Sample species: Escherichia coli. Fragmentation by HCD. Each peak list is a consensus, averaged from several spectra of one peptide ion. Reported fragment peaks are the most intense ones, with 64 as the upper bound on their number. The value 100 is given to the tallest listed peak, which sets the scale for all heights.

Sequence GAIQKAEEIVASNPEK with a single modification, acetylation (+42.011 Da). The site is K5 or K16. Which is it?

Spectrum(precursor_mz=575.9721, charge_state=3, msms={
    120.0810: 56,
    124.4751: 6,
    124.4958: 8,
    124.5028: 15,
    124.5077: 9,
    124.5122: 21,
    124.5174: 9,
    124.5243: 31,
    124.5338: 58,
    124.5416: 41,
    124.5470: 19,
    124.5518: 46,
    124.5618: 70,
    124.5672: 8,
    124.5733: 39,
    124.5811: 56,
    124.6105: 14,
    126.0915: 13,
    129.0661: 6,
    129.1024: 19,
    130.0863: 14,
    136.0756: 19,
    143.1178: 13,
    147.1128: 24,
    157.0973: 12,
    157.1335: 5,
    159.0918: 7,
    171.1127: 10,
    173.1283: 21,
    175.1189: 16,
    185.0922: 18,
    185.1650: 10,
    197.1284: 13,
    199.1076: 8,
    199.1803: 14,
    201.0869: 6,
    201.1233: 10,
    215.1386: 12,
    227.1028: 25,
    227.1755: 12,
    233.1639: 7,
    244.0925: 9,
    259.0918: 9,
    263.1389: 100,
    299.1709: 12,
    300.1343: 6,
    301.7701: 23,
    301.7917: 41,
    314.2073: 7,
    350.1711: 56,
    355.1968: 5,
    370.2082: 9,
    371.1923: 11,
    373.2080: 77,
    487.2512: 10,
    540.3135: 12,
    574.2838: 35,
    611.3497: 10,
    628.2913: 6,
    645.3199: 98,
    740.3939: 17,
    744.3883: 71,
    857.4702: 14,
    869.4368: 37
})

y3 at 373.2080, y6 at 645.3199 and y7 at 744.3883 can be explained by K5 but not by K16. Localized to K5: GAIQK(+42.01)AEEIVASNPEK.

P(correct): 98%
Ions assigned:
126.0915 K(ac)-NH3 immonium
129.0661 b2
129.1024 y1-H2O
130.0863 y1-NH3
143.1178 K(ac) immonium
147.1128 y1
355.1968 y3-H2O
370.2082 b4
371.1923 int. K(+42.01)AE
373.2080 y3
487.2512 y4
540.3135 b5
574.2838 y5
611.3497 b6
628.2913 y6-NH3
645.3199 y6
740.3939 b7
744.3883 y7
857.4702 y8
869.4368 b8